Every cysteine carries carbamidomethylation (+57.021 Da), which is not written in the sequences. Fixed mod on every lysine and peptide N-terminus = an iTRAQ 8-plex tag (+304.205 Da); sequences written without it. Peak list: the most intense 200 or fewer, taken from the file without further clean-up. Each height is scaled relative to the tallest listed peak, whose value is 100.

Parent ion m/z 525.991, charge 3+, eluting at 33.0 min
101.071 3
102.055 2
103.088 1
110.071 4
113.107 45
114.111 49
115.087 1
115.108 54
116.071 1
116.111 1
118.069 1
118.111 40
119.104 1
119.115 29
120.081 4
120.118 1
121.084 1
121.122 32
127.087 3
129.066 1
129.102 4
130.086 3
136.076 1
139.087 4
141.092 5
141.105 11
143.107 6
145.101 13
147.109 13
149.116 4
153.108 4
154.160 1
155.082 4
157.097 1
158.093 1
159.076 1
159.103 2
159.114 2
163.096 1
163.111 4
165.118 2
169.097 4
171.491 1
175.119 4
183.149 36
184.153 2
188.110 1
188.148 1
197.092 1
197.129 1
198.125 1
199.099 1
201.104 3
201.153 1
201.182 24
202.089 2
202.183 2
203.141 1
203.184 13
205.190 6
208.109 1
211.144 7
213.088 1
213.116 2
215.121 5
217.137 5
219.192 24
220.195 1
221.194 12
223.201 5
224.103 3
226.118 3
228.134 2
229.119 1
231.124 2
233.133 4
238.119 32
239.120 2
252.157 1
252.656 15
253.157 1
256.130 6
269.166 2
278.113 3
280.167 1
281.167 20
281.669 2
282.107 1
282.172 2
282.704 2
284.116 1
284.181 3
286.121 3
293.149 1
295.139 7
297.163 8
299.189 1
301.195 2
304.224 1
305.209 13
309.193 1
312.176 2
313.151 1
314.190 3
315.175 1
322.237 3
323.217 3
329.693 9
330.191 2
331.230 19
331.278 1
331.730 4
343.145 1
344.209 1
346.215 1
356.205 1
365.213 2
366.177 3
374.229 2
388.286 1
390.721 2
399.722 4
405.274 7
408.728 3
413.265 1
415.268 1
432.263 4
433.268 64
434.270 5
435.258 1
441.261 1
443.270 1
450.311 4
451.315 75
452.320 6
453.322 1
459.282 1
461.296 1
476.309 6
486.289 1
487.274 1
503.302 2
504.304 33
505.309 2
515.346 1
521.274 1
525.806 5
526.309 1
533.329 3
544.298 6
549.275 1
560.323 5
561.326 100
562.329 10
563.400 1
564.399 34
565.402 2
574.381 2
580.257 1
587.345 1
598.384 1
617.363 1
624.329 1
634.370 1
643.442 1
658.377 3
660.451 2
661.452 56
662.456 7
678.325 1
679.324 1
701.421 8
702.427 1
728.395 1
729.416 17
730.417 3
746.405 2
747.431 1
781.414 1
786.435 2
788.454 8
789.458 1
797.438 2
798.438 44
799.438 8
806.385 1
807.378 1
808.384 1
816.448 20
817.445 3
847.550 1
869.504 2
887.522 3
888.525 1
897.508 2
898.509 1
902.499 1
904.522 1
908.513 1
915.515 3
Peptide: QAGPASVPLK (99%)
Chemical formula: C57[13C]14H122N18[15N]2O19
Monoisotopic mass: 1574.9606 Da
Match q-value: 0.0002
Neutral mass: 1574.951 Da
Order taken from the database: none
Matched peaks:
451.315: y(1)
564.399: y(2)
282.704: y(2)(2+)
661.452: y(3)
331.230: y(3)(2+)
847.550: y(5)
433.268: b(1)
504.304: b(2)
561.326: b(3)
658.377: b(4)
729.416: b(5)
816.448: b(6)
915.515: b(7)
643.442: y(3)-H2O
487.274: b(2)-NH3
544.298: b(3)-NH3
798.438: b(6)-H2O
897.508: b(7)-H2O
405.274: a(1)
476.309: a(2)
533.329: a(3)
701.421: a(5)
788.454: a(6)
887.522: a(7)
127.087: GP-CO internal
129.066: AG internal
155.082: GP internal
159.076: AS internal
169.097: PA internal
183.149: PL-CO internal
197.129: VP internal
211.144: PL internal
226.118: AGP internal
238.119: PAS-H2O internal
256.130: PAS internal
313.151: GPAS internal
101.071: Imm-Q
305.209: whole tag
113.107: reporter
114.111: reporter
115.108: reporter
116.111: reporter
118.111: reporter
119.104: reporter
119.115: reporter
120.118: reporter
121.122: reporter
184.153: PL-CO internal M+1
239.120: PAS-H2O internal M+1
331.730: y(3)(2+) M+1
434.270: b(1) M+1
452.320: y(1) M+1
453.322: y(1) M+2
505.309: b(2) M+1
562.329: b(3) M+1
565.402: y(2) M+1
662.456: y(3) M+1
702.427: a(5) M+1
730.417: b(5) M+1
789.458: a(6) M+1
799.438: b(6)-H2O M+1
817.445: b(6) M+1
888.525: a(7) M+1
898.509: b(7)-H2O M+1

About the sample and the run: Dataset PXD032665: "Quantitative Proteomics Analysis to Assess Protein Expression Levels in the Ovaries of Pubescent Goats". The sample was prepared from Capra hircus. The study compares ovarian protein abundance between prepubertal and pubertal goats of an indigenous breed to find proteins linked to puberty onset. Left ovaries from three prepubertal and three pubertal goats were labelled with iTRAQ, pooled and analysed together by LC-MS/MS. Experimental condition: strain: Anhui white goat; material: ovary; itraq mix: prepubertal and pubertal ovaries. Digest: trypsin. For these measurements the instrument was Q Exactive HF.